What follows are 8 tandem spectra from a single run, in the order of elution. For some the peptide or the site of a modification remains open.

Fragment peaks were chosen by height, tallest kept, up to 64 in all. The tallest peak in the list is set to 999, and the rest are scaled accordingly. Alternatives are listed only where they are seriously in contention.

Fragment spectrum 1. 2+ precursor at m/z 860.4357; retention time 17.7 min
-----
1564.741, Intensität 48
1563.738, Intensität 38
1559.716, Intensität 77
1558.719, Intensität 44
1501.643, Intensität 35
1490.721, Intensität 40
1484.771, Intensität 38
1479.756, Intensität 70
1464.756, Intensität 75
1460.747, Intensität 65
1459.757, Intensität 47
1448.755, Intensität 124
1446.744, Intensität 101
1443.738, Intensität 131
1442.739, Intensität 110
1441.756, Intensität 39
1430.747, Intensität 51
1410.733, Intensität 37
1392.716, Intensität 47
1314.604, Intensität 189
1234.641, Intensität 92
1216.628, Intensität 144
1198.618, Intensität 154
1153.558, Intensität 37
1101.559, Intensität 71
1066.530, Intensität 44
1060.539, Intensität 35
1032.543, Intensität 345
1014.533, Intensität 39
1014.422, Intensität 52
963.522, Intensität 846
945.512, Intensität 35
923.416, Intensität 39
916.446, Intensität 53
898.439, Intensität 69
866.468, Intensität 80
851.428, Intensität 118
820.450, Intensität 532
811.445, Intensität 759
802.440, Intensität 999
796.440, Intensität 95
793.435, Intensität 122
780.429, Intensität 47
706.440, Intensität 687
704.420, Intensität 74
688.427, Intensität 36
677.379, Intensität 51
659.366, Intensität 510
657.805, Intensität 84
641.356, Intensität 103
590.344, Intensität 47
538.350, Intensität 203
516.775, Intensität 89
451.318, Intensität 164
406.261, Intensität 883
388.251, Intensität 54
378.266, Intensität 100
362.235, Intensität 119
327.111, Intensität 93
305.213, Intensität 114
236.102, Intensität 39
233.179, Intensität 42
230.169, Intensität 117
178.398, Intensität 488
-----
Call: [+304.2071]-TPSS[+79.9663]PC[+57.0215]PASK[+304.2071]
Estimated probability: 99%
Other candidates: nothing close
Molecular formula: C58[13C]14H121N14[15N]4O25PS; Precursor error: +0.5 ppm; Bonds covered: 7 of 9
Peak identities: 305.213 is intact tag, 378.266 is a(1), 406.261 is b(1), 451.318 is y(1), 516.775 is y(7)-H3PO4²⁺, 538.350 is y(2), 590.344 is b(3), 657.805 is y(9)²⁺, 659.366 is b(4)-H3PO4, 688.427 is y(4)-H2O, 706.440 is y(4), 811.445 is precursor-H3PO4²⁺, 851.428 is precursor-H2O²⁺, 866.468 is y(5), 916.446 is b(6)-H3PO4, 945.512 is y(6)-H2O, 963.522 is y(6), 1014.422 is b(6), 1032.543 is y(7)-H3PO4, 1216.628 is y(9)-H3PO4, 1314.604 is y(9)

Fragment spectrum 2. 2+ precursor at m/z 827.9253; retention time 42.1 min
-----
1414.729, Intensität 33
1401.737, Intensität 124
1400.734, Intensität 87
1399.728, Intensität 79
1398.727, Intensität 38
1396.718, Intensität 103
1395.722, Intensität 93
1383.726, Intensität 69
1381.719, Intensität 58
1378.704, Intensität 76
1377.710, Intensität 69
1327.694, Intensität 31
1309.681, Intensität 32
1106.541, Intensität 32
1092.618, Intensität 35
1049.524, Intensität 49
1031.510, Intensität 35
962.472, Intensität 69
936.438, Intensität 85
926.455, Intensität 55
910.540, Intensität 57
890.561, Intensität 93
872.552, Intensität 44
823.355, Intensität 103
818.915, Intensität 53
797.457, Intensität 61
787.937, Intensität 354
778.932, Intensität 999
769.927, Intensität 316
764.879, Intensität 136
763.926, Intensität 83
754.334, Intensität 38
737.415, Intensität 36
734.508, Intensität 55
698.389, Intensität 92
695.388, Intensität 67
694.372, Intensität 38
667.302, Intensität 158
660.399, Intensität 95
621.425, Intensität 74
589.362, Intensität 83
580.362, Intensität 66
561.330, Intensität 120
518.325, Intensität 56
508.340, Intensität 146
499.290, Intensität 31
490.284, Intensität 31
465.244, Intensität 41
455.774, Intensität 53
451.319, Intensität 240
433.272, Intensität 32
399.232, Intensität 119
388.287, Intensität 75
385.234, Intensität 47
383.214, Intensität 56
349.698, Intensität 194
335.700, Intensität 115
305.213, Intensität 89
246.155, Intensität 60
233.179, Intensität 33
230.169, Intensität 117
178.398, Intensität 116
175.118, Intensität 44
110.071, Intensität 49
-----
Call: [+304.2071]-C[+57.0215]SDSS[+79.9663]LLGK[+304.2071]
Estimated probability: 95%
Other candidates: nothing close
Molecular formula: C54[13C]14H118N13[15N]4O25PS; Precursor error: +4.0 ppm; Bonds covered: 7 of 8
Peak identities: 305.213 is intact tag, 451.319 is y(1), 465.244 is b(1), 508.340 is y(2), 621.425 is y(3), 667.302 is b(3), 734.508 is y(4), 754.334 is b(4), 778.932 is precursor-H3PO4²⁺, 818.915 is precursor-H2O²⁺, 823.355 is b(5)-H3PO4, 890.561 is y(6)-H3PO4, 936.438 is b(6)-H3PO4, 1049.524 is b(7)-H3PO4, 1092.618 is y(8)-H3PO4, 1106.541 is b(8)-H3PO4

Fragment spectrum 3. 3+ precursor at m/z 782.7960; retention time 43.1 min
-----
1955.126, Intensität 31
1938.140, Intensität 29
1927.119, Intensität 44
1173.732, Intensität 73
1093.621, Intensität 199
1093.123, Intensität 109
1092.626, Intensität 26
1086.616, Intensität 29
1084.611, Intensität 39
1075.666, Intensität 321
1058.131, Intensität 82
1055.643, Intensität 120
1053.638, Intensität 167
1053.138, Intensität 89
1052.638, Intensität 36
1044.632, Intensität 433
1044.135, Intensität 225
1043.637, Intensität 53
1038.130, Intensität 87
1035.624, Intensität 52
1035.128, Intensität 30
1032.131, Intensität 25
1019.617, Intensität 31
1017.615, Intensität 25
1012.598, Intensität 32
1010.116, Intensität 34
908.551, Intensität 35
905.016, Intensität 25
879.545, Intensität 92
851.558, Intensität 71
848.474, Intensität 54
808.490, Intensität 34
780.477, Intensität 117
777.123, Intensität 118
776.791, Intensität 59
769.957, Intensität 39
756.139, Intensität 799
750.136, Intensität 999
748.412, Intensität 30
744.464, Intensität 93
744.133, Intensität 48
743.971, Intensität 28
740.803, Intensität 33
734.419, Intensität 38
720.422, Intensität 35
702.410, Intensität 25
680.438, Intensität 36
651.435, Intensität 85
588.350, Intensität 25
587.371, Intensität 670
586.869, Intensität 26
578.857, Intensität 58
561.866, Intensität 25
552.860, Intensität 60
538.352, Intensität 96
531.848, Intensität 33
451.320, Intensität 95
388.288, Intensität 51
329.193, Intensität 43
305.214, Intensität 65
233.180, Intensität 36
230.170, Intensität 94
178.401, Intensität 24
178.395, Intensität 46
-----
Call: [+304.2071]-NK[+304.2071]PRS[+79.9663]PVVELSK[+304.2071]
Estimated probability: 99%
Other candidates: nothing close
Molecular formula: C83[13C]21H180N21[15N]6O30P; Precursor error: +0.3 ppm; Bonds covered: 8 of 11
Peak identities: 305.214 is intact tag, 451.320 is y(1), 538.352 is y(2), 552.860 is b(4)²⁺, 587.371 is b(5)-H3PO4²⁺, 651.435 is y(3), 734.419 is b(7)²⁺, 748.412 is y(10)²⁺, 750.136 is precursor-H3PO4³⁺, 776.791 is precursor-H2O³⁺, 777.123 is precursor-NH3³⁺, 780.477 is y(4), 848.474 is b(9)²⁺, 851.558 is b(2), 879.545 is y(5), 905.016 is b(10)²⁺, 1075.666 is y(7), 1173.732 is b(5)-H3PO4

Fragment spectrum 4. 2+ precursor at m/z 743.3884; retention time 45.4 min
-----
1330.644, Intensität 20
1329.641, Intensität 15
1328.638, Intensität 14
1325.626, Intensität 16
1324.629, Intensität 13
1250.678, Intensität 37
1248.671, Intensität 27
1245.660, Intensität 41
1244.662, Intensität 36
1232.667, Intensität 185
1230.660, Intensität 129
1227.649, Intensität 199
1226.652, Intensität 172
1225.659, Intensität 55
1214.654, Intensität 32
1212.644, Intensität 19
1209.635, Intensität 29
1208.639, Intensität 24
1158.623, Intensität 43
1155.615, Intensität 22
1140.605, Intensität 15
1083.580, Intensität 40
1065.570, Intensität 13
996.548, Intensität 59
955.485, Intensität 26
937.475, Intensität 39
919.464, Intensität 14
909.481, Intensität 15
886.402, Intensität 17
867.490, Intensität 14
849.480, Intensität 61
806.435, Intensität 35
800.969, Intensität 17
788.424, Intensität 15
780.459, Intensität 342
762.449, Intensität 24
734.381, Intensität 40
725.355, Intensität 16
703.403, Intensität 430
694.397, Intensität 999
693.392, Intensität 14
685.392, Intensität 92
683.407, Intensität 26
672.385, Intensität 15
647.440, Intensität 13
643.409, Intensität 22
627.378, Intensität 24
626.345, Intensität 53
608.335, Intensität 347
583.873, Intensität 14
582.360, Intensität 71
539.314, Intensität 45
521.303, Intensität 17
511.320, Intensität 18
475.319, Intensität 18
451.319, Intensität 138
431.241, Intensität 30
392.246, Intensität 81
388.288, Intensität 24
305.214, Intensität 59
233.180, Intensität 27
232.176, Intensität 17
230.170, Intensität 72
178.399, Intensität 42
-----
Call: [+304.2071]-SFS[+79.9663]PTMK[+304.2071]
Estimated probability: 99%
Other candidates: nothing close
Molecular formula: C51[13C]14H107N10[15N]4O20PS; Precursor error: +1.8 ppm; Bonds covered: 6 of 6
Peak identities: 305.214 is intact tag, 392.246 is b(1), 451.319 is y(1), 511.320 is a(2), 521.303 is b(2)-H2O, 539.314 is b(2), 582.360 is y(2), 608.335 is b(3)-H3PO4, 683.407 is y(3), 694.397 is precursor-H3PO4²⁺, 734.381 is precursor-H2O²⁺, 762.449 is y(4)-H2O, 780.459 is y(4), 806.435 is b(5)-H3PO4, 849.480 is y(5)-H3PO4, 886.402 is b(5)-H2O, 937.475 is b(6)-H3PO4, 996.548 is y(6)-H3PO4

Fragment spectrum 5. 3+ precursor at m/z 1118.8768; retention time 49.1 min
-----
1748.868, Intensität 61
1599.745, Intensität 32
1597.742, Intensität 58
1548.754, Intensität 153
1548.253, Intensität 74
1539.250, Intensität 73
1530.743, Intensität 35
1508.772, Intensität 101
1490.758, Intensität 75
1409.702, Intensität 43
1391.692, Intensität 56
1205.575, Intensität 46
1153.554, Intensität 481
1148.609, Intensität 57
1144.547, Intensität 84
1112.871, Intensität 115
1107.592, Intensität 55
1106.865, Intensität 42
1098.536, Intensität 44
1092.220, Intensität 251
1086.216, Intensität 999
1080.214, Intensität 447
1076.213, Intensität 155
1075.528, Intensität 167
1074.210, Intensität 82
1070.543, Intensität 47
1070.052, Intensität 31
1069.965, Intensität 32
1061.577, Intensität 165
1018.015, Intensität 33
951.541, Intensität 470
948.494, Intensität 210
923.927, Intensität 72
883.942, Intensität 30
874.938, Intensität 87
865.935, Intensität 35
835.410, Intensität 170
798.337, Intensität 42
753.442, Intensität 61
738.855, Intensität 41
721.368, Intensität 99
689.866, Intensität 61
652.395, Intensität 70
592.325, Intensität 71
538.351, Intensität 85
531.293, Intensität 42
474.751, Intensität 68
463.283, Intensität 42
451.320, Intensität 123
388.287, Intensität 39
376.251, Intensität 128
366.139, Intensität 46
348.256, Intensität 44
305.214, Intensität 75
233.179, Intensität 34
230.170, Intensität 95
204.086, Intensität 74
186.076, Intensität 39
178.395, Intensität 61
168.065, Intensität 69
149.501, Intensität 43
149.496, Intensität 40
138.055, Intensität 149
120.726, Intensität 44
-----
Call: [+304.2071]-ASEENLLSSSSVPSADRDSS[+79.9663]PTTNSK[+304.2071]
Estimated probability: 95%
Other candidates: nothing close
Molecular formula: C122[13C]14H227N34[15N]4O57P; Precursor error: -1.1 ppm; Bonds covered: 18 of 25
Peak identities: 305.214 is intact tag, 348.256 is a(1), 376.251 is b(1), 451.320 is y(1), 463.283 is b(2), 538.351 is y(2), 592.325 is b(3), 652.395 is y(3), 689.866 is y(10)-H3PO4²⁺, 721.368 is b(4), 738.855 is y(10)²⁺, 753.442 is y(4), 835.410 is b(5), 874.938 is y(14)-H3PO4²⁺, 923.927 is y(14)²⁺, 948.494 is b(6), 951.541 is y(6), 1018.015 is b(17)²⁺, 1061.577 is b(7), 1075.528 is b(18)²⁺, 1086.216 is precursor-H3PO4³⁺, 1098.536 is y(19)-H3PO4²⁺, 1107.592 is y(8)-H3PO4, 1112.871 is precursor-H2O³⁺, 1148.609 is b(8), 1153.554 is b(20)-H3PO4²⁺, 1205.575 is y(8), 1391.692 is b(11)-H2O, 1409.702 is b(11), 1490.758 is b(12)-H2O, 1508.772 is b(12), 1748.868 is y(14)-H3PO4

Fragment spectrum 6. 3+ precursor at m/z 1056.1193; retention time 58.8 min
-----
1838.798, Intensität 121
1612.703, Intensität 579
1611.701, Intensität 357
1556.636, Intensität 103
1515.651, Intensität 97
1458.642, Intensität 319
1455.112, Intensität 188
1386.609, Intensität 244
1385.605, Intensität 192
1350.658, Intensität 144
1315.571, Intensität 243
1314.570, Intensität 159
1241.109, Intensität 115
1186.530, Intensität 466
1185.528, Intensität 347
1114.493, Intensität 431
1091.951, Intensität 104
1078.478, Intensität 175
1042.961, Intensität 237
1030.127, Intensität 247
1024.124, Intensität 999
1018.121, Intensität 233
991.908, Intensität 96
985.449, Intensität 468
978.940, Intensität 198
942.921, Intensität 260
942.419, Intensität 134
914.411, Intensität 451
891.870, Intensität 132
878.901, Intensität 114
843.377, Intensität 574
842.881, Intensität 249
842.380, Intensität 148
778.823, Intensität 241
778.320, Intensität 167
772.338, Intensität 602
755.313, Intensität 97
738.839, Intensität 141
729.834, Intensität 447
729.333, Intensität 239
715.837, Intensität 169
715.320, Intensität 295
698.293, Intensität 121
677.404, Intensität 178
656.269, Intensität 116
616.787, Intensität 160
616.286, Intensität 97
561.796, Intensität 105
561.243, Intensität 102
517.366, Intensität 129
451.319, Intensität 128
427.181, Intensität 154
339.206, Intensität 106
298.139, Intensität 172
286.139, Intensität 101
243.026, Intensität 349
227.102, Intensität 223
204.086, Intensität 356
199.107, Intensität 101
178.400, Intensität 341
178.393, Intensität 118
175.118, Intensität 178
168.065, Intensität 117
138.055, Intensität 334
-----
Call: [+304.2071]-RFS[+79.9663]FC[+57.0215]C[+57.0215]SPEPEAEAEAAAGPGPC[+57.0215]ER
Estimated probability: 80%
Other candidates: [+304.2071]-RFSFC[+57.0215]C[+57.0215]S[+79.9663]PEPEAEAEAAAGPGPC[+57.0215]ER [15%]
Too few site-determining ions to place the modification firmly.
Peak identities (best match): 175.118 is y(1), 298.139 is PEA internal, 339.206 is b(3)-H3PO4²⁺, 427.181 is EPEA internal, 561.243 is y(4), 616.286 is b(7)-H3PO4²⁺, 656.269 is b(7)-H2O²⁺, 677.404 is b(3)-H3PO4, 698.293 is y(6)-NH3, 715.320 is y(6), 729.333 is b(9)-H3PO4²⁺, 755.313 is y(7)-NH3, 772.338 is y(7), 778.320 is b(9)²⁺, 778.823 is b(9)²⁺ isotope, 842.380 is b(11)-H3PO4²⁺, 842.881 is b(11)-H3PO4²⁺ isotope, 843.377 is y(8), 914.411 is y(9), 942.419 is b(13)-H3PO4²⁺, 942.921 is b(13)-H3PO4²⁺ isotope, 985.449 is y(10), 1114.493 is y(11), 1185.528 is y(12), 1186.530 is y(12) isotope, 1314.570 is y(13), 1315.571 is y(13) isotope, 1385.605 is y(14), 1386.609 is y(14) isotope, 1611.701 is y(16), 1612.703 is y(16) isotope

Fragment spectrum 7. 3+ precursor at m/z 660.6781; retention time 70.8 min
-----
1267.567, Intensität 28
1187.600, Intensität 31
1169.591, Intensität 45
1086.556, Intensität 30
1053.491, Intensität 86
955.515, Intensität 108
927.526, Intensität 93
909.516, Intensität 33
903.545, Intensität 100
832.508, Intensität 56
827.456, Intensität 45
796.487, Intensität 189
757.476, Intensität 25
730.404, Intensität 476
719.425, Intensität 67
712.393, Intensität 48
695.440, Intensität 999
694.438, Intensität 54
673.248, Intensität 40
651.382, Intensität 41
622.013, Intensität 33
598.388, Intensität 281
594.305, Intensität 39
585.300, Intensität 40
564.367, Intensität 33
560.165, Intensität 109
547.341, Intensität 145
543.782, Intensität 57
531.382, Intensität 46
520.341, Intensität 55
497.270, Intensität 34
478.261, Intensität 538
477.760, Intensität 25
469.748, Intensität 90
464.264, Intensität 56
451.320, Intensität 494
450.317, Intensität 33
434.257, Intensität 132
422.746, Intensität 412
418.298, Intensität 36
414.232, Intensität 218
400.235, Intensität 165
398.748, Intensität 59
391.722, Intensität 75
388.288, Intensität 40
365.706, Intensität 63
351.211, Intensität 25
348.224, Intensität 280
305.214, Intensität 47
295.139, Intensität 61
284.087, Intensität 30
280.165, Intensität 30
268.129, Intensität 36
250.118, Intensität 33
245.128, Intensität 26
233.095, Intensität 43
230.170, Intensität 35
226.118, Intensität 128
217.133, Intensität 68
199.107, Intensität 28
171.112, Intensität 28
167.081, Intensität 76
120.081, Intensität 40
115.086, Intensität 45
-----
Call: [+304.2071]-ELNS[+79.9663]PQMTPFK[+304.2071]
Estimated probability: 99%
Other candidates: nothing close
Molecular formula: C73[13C]14H141N16[15N]4O27PS; Precursor error: +2.0 ppm; Bonds covered: 7 of 10
Peak identities: 120.081 is imm. F, 171.112 is TP-CO internal, 199.107 is TP internal, 217.133 is PF-CO internal, 226.118 is PQ internal, 233.095 is MT internal, 245.128 is PF internal, 305.214 is intact tag, 348.224 is y(3)²⁺, 398.748 is y(4)²⁺, 434.257 is b(1), 451.320 is y(1), 464.264 is y(5)²⁺, 547.341 is b(2), 598.388 is y(2), 695.440 is y(3), 730.404 is b(4)-H3PO4, 796.487 is y(4), 827.456 is b(5)-H3PO4, 909.516 is y(5)-H2O, 927.526 is y(5), 955.515 is b(6)-H3PO4, 1053.491 is b(6), 1086.556 is b(7)-H3PO4, 1187.600 is b(8)-H3PO4, 1267.567 is b(8)-H2O

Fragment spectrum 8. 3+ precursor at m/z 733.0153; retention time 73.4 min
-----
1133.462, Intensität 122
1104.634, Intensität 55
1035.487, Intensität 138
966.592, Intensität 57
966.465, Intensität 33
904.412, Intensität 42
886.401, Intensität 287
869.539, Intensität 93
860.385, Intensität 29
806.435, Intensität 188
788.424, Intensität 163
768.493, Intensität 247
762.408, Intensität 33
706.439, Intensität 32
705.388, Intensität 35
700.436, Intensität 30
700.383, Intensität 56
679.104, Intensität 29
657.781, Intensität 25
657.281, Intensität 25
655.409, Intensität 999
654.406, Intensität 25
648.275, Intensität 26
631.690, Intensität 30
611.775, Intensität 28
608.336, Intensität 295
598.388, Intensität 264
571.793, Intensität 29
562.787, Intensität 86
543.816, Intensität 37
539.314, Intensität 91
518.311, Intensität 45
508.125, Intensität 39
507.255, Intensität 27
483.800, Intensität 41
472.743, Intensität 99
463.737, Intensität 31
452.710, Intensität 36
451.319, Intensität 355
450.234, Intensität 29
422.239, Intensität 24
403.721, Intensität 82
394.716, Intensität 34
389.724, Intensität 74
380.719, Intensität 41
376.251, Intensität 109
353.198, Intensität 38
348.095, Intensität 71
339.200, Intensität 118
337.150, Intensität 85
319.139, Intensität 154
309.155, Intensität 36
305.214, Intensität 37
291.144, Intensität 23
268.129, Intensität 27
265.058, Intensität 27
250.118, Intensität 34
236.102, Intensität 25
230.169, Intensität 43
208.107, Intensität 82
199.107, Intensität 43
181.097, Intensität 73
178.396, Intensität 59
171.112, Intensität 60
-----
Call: [+304.2071]-AYS[+79.9663]PTC[+57.0215]S[+79.9663]PTLGFK[+304.2071]
Estimated probability: 99%
Other candidates: nothing close
Molecular formula: C80[13C]14H149N17[15N]4O32P2S; Precursor error: +0.7 ppm; Bonds covered: 9 of 12
Peak identities: 171.112 is LG internal, 181.097 is PT-H2O internal, 199.107 is PT internal, 265.058 is S[+79.9663]P internal, 305.214 is intact tag, 376.251 is b(1), 451.319 is y(1), 483.800 is y(6)²⁺, 518.311 is y(7)-H3PO4²⁺, 539.314 is b(2), 598.388 is y(2), 608.336 is b(3)-H3PO4, 655.409 is y(3), 705.388 is b(4)-H3PO4, 768.493 is y(4), 806.435 is b(5)-H3PO4, 869.539 is y(5), 886.401 is b(5)-H2O, 904.412 is b(5), 966.465 is b(6)-H3PO4, 966.592 is y(6), 1133.462 is b(7)-H3PO4

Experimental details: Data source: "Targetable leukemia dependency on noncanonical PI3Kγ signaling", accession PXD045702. The sample was obtained from Homo sapiens. The study examines the dependency of acute leukemia cells on noncanonical PI3Kγ signaling, including PAK1 as a substrate, and the effects of the PI3Kγ inhibitor eganelisib. These runs are two injections of one TMTpro-18plex multiplexed phosphopeptide-enriched sample, so the conditions are mixed within each run. Experimental condition: extract: phosphopeptide enrichment (Fe-NTA). Proteolytic enzyme: trypsin. The instrument was Orbitrap Fusion Lumos, and the fragmentation method was HCD.